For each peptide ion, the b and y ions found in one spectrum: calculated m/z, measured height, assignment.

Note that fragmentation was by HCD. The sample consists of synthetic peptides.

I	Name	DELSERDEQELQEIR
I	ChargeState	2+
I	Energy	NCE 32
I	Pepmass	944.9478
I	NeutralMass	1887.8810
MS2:
1714.777,8 (b14)
1601.693,22 (b13)
1472.650,4 (b12)
1344.591,9 (b11)
1231.507,15 (b10)
1159.559,6 (y9)
1102.465,5 (b9)
1044.532,13 (y8)
974.406,5 (b8)
915.489,14 (y7)
887.434,100 (y14 2+)
845.364,14 (b7)
822.913,34 (y13 2+)
787.431,5 (y6)
766.371,4 (y12 2+)
730.337,6 (b6)
658.334,16 (y10 2+)
545.304,5 (y4)
417.246,5 (y3)
288.203,49 (y2)
245.077,18 (b2)
175.119,25 (y1)

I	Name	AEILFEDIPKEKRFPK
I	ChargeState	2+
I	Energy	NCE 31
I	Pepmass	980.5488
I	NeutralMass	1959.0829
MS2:
932.568,8 (y7)
823.967,7 (y13 2+)
818.393,7 (b7)
804.473,12 (y6)
767.425,7 (y12 2+)
675.430,36 (y5)
574.324,7 (b5)
571.856,7 (y9 2+)
547.335,15 (y4)
515.314,18 (y8 2+)
427.255,21 (b4)
391.234,4 (y3)
314.171,100 (b3)
244.166,11 (y2)
201.087,84 (b2)
147.113,10 (y1)

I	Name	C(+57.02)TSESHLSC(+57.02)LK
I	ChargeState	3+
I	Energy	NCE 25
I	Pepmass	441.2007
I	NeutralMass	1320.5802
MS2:
973.477,2 (y8)
844.435,7 (y7)
757.403,5 (y6)
620.344,20 (y5)
581.282,43 (y10 2+)
530.758,100 (y9 2+)
507.260,24 (y4)
487.242,10 (y8 2+)
422.721,30 (y7 2+)
420.228,2 (y3)
379.205,8 (y6 2+)
351.629,7 (b6 2+)
262.086,9 (b2)
260.197,1 (y2)
147.113,9 (y1)

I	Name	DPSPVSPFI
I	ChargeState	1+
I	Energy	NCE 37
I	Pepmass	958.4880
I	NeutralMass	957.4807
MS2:
659.376,5 (y6)
583.272,6 (b6)
496.240,16 (b5)
463.255,32 (y4)
397.172,47 (b4)
376.223,83 (y3)
300.119,100 (b3)
279.170,86 (y2)
213.087,73 (b2)
132.102,3 (y1)

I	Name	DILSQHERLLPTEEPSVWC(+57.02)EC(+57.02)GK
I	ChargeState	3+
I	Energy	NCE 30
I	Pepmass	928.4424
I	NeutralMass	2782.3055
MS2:
1661.849,10 (b14)
1578.656,31 (y13)
1532.807,3 (b13)
1481.604,3 (y12)
1380.556,11 (y11)
1278.104,15 (y21 2+)
1251.513,12 (y10)
1221.562,28 (y20 2+)
1210.581,2 (b20 2+)
1205.664,72 (b10)
1178.047,9 (y19 2+)
1146.060,2 (b19 2+)
1122.471,100 (y9)
1114.017,24 (y18 2+)
1092.580,9 (b9)
1045.488,13 (y17 2+)
1025.418,16 (y8)
980.966,6 (y16 2+)
979.496,3 (b8)
973.005,7 (b17 2+)
938.386,11 (y7)
923.471,6 (b16 2+)
879.955,6 (b15 2+)
839.317,51 (y6)
831.428,50 (b14 2+)
823.394,3 (b7)
789.832,35 (y13 2+)
766.907,19 (b13 2+)
702.386,9 (b12 2+)
694.352,6 (b6)
653.238,27 (y5)
651.862,5 (b11 2+)
603.336,66 (b10 2+)
561.739,40 (y9 2+)
546.793,83 (b9 2+)
493.208,11 (y4)
490.251,45 (b8 2+)
364.165,21 (y3)
342.202,14 (b3)
229.118,41 (b2)
204.134,7 (y2)
147.113,2 (y1)

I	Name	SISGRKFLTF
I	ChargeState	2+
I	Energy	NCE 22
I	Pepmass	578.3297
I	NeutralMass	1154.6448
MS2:
955.536,90 (y8)
889.525,71 (b8)
868.504,11 (y7)
776.441,25 (b7)
629.373,15 (b6)
501.278,7 (b5)
495.790,100 (b9 2+)
478.272,88 (y8 2+)
445.266,21 (b8 2+)
380.218,6 (y3)
288.155,10 (b3)
267.134,68 (y2)
201.123,60 (b2)
166.086,12 (y1)

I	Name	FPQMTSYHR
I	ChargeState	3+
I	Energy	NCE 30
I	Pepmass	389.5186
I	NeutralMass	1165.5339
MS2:
922.420,27 (y7)
794.361,75 (y6)
663.321,84 (y5)
562.273,67 (y4)
510.240,13 (y8 2+)
504.228,3 (b4)
475.241,50 (y3)
461.714,5 (y7 2+)
397.684,12 (y6 2+)
373.187,8 (b3)
332.164,15 (y5 2+)
312.178,67 (y2)
281.640,10 (y4 2+)
245.128,9 (b2)
238.124,12 (y3 2+)
175.119,100 (y1)
156.593,12 (y2 2+)